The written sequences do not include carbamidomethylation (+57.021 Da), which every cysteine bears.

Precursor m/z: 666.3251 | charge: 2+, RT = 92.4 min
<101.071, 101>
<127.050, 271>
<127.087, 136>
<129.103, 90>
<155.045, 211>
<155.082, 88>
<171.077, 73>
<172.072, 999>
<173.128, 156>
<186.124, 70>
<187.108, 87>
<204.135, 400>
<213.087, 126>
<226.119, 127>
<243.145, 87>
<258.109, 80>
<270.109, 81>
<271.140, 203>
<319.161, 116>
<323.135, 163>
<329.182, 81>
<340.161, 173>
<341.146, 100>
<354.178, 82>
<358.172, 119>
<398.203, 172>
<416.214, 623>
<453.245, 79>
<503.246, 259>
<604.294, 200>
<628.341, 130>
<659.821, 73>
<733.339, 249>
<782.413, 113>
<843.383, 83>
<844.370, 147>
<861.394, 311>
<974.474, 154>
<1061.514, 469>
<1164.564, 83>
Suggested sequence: GNVSIQETSPDGK
ID confidence: firm, 99%
Calculated mass: 1330.6365 Da
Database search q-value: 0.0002
Neutral mass: 1330.636 Da
Order not fixed by the main ion series: G1-N2, G12-K13
What each peak is:
imm(Q): 101.071
y1-H2O: 129.103
b2-NH3: 155.045
b2: 172.072
y2-H2O: 186.124
y2-NH3: 187.108
y2: 204.135
internal PD: 213.087
a3: 243.145
internal QE: 258.109
internal PDG: 270.109
b3: 271.140
y3: 319.161
internal SIQ: 329.182
b4-H2O: 340.161
b4-NH3: 341.146
b4: 358.172
y4-H2O: 398.203
y4: 416.214
b5-H2O: 453.245
y5: 503.246
y6: 604.294
y7: 733.339
y8-H2O: 843.383
y8-NH3: 844.370
y8: 861.394
y9: 974.474
y10: 1061.514

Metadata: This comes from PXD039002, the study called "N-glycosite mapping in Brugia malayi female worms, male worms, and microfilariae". The sample was obtained from Brugia malayi. Digested with trypsin. Data acquired on Q Exactive.